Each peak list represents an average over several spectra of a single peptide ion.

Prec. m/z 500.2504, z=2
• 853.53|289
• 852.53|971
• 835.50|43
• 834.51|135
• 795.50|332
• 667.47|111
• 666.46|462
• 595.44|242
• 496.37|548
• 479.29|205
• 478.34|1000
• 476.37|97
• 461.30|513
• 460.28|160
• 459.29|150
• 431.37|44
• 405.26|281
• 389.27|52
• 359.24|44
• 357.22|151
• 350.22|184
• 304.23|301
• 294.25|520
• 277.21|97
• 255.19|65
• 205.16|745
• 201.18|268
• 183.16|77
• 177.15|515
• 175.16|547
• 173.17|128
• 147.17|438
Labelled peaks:
147.17 y1
177.15 a2
205.16 b2
277.21 y2-NH3
294.25 y2
389.27 y6-H2O^2+
405.26 b4
476.37 a5
478.34 y3-H2O
496.37 y3
595.44 y4
666.46 y5
667.47 y5 13C
795.50 y6
834.51 y7-H2O
852.53 y7
Best candidate: FGEAVW(ox)FK
Estimated probability: 0.99
Alternatives: none found
Mods: oxidation on W6
Molecular formula: C50H66N10O12
Theoretical neutral mass: 998.4862 Da

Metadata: The origin of the sample is Zea mays. Which fragmentation method? HCD. Expect fragment mass errors of up to 0.5 m/z.